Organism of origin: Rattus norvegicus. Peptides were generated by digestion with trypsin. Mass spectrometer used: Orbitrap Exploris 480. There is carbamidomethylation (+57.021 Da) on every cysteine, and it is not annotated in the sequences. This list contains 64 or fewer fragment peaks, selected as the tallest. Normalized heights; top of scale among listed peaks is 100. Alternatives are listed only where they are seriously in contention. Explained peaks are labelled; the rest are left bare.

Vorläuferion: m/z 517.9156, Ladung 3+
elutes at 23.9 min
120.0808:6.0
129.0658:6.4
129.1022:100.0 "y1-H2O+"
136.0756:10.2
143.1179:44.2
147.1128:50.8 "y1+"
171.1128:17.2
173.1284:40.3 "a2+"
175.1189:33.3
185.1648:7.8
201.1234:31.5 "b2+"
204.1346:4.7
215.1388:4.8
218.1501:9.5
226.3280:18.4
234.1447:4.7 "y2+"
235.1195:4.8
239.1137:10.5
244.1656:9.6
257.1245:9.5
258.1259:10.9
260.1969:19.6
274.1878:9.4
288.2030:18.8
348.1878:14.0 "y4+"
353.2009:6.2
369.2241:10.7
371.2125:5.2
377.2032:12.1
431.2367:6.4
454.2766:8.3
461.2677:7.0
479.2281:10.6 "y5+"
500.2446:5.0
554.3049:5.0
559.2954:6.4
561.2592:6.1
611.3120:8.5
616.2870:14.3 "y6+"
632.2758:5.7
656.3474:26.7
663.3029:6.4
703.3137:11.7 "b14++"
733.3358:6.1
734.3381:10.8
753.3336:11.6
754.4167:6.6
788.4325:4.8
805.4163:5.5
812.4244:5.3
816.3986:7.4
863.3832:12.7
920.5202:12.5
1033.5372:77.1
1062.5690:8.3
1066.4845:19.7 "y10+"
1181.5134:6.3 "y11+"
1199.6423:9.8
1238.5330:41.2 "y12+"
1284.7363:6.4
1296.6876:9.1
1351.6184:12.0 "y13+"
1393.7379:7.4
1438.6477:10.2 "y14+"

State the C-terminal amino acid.
Lysine [K].

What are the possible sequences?
LSIGDGQQHHMGGSK
Estimated confidence: near certain, 99%
Probable co-eluting peptide: EGKYTPPPHHLGKEEPRP [z=4] - y3+ 369.2241, y7+ 812.4244, y9+ 1062.5690, y11+ 1296.6876, y12+ 1393.7379